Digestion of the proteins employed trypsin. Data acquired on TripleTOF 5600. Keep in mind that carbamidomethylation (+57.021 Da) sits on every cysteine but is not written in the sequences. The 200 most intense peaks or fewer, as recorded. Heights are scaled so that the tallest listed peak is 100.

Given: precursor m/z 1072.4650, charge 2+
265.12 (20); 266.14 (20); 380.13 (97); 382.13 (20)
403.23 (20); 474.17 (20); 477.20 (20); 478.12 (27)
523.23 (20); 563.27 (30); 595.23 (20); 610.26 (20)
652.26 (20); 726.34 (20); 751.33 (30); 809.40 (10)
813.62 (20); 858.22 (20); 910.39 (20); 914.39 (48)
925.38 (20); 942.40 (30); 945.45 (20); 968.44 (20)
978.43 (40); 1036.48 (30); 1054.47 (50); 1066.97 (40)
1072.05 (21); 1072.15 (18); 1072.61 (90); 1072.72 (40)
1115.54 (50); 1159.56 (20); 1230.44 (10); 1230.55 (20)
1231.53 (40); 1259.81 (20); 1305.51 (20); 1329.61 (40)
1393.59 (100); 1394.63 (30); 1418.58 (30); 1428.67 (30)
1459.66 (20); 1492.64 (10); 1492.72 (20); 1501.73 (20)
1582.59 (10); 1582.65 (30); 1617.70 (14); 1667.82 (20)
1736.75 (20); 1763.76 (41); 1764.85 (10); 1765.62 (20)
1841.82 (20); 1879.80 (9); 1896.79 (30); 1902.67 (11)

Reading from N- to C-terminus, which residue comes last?
K (lysine).

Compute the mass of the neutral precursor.
Mass (neutral) 2142.915 Da, computed as (m/z − 1.00728) × 2.

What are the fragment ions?
523.23: b4; 652.26: b5; 726.34: y5; 751.33: b6; 910.39: y14-CH4SO 2+; 914.39: b7; 942.40: y14 2+; 1230.55: y9; 1305.51: b10; 1393.59: y10; 1418.58: b11; 1428.67: y11-CH4SO; 1492.64: y11; 1736.75: y13; 1896.79: b14

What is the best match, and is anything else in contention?
FIM[Oxidation]DEVYDM[Oxidation]ELYEWTK
Probability correct: 0.99
Runners-up: n/a

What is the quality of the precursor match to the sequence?
Error in ppm: -0.5 (calculated m/z 1072.4656).

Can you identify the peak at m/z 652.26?
Ion: b5. m/z: 652.26. Corresponds to the first 5 residues (FIMDE), charge 1+.

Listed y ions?
y5, y9, y10, y11, y13 and y14.